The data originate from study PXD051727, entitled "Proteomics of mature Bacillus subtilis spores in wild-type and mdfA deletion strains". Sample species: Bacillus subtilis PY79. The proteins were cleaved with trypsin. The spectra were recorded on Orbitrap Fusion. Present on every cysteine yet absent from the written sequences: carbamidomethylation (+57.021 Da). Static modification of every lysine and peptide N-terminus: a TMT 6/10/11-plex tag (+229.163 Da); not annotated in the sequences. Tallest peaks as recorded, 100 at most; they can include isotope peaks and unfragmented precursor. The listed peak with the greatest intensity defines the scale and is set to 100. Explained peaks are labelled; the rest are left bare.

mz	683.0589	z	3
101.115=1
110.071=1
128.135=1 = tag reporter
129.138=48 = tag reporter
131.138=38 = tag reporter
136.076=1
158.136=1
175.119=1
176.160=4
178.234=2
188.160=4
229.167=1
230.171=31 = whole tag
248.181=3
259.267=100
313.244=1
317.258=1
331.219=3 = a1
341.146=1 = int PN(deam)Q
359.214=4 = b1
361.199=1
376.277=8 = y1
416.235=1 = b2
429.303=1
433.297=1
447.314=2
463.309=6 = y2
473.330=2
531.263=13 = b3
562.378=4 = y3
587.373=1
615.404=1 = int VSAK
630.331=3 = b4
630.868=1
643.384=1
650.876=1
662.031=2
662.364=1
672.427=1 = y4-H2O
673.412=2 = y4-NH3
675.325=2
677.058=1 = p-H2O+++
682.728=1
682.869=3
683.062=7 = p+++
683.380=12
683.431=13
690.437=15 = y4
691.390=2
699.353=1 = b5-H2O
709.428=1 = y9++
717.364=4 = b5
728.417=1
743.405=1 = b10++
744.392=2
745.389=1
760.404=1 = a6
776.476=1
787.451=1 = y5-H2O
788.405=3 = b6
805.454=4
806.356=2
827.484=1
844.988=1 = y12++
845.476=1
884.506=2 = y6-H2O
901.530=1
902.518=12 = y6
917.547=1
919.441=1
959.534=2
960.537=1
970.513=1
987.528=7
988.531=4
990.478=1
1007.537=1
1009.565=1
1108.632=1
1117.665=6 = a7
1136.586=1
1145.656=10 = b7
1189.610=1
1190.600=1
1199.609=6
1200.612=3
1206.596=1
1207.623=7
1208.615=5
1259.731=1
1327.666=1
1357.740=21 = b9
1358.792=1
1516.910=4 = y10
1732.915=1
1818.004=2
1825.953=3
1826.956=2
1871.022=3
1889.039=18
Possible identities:
1. EGDVSAKPN(deam)QVSK | 99%
Elemental formula: C80[13C]12H154N19[15N]3O29
Calculated mass: 2046.1566 Da
Precursor error: -0.8 ppm
Share of listed intensity explained: 50%
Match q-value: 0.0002
Organism: Bacillus subtilis
Order taken from the database: P8-N9